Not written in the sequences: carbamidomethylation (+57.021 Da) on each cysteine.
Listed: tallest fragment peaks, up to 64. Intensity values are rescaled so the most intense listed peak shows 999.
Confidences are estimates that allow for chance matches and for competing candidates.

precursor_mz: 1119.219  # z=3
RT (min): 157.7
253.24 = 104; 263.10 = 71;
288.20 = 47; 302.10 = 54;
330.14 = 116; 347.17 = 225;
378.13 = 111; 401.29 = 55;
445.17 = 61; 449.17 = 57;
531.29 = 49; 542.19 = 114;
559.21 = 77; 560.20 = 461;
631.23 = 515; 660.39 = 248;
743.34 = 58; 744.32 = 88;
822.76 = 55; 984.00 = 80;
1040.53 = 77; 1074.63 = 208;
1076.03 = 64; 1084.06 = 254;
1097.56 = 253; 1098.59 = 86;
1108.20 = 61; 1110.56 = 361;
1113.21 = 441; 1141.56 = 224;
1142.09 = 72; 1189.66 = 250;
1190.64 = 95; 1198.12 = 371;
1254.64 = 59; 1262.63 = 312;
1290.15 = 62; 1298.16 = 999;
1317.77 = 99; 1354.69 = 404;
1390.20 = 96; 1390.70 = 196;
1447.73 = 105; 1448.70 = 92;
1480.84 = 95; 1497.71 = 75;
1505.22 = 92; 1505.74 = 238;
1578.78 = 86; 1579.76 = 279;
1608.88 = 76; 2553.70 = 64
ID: KAFDDAIAELDSLNEDQYKDSTLIMQLLR
Match confidence: 90%
Also possible: nothing close
Mods: none
Monoisotopic mass: 3354.6653 Da
Backbone bonds with an ion: 20 of 28
Protein match: 14-3-3 domain-containing protein (NEMVEDRAFT_v1g184113, A7S0E0)
Neutral mass: 3354.635 Da
Assignments: 1298.16 [y22++], 1113.21 [parent-H2O+++], 1354.69 [y23++], 1198.12 [y20++], 1262.63 [y21++], 1084.06 [y18++], 1189.66 [y10], 660.39 [y5], 1141.56 [y19++], 1074.63 [y9], 1390.70 [y24++ M+1], 378.13 [internal-FDD], 1447.73 [y25++], 1317.77 [y11], 1390.20 [y24++], 1480.84 [y12], 1505.22 [y26++], 1578.78 [y27++], 984.00 [y16++], 1040.53 [y17++], 1608.88 [y13], 263.10 [internal-FD], 449.17 [internal-AFDD], 401.29 [y3], 302.10 [internal-DDA], 288.20 [y2]

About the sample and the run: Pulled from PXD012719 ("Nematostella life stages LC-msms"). The analysed material came from Nematostella vectensis. Digestion: trypsin. These are HCD spectra acquired on Q Exactive.